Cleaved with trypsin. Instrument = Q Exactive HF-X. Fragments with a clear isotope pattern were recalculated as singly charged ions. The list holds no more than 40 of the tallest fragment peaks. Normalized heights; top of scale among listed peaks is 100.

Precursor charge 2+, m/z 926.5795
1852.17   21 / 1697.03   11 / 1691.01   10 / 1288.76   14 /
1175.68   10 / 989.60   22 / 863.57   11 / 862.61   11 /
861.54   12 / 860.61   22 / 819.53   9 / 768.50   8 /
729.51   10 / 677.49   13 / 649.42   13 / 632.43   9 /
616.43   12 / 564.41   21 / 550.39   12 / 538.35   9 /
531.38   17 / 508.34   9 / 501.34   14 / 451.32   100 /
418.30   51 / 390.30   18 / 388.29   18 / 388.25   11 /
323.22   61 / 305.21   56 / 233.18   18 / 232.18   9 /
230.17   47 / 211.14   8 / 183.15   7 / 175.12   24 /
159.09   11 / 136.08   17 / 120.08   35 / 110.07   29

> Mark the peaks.
y1+	451.32
y2+	564.41
y3+	677.49
y4+	863.57
b1+	418.30
b2+	531.38
b3+	632.43
b5+	861.54
b6+	989.60
b7+	1175.68
b8+	1288.76
a1+	390.30
immonium W	159.09
tag ion	305.21

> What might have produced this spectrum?
[+304.2071]-LITTQQWLIK[+304.2071] (prob. 99%)